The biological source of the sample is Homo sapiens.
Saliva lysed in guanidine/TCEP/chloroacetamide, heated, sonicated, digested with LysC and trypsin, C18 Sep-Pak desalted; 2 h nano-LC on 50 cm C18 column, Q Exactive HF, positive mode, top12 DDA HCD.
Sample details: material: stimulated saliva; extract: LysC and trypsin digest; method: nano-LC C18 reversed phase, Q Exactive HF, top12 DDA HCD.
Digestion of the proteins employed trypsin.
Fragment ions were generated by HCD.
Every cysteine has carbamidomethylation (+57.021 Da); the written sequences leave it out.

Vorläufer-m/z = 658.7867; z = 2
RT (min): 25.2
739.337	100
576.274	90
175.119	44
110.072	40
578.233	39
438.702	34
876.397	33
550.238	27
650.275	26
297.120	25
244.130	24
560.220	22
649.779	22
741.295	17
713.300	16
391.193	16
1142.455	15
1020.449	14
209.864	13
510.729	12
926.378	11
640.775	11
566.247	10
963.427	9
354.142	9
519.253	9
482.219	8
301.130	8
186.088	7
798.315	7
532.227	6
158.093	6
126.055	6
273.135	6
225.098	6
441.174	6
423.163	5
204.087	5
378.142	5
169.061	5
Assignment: [Gln->pyro-Glu]-QGQGSHYGQTDR
Certainty: 99%
Elemental formula: C53H77N19O21; Protein match: Repetin (RPTN, Q6XPR3); Organism: Homo sapiens; Residues whose order the peaks leave open: Q1-G2, T10-D11
Ion assignments: 739.337: y6 | 576.274: y5 | 175.119: y1 | 110.072: immonium H | 578.233: b6 | 438.702: y7^2+ | 876.397: y7 | 550.238: a6 | 650.275: precursor-NH3^2+ | 297.120: b3 | 560.220: b6-H2O | 649.779: precursor-H2O^2+ | 741.295: b7 | 713.300: a7 | 391.193: y3 | 1142.455: b11 | 1020.449: y9 | 510.729: y9^2+ | 926.378: b9 | 566.247: y10-NH3^2+ | 963.427: y8 | 354.142: b4 | 519.253: y4 | 482.219: y8^2+ | 301.130: int. HY | 186.088: int. GQ | 798.315: b8 | 158.093: y1-NH3 | 273.135: int. HY-CO | 225.098: int. SH | 441.174: b5 | 423.163: b5-H2O | 169.061: b2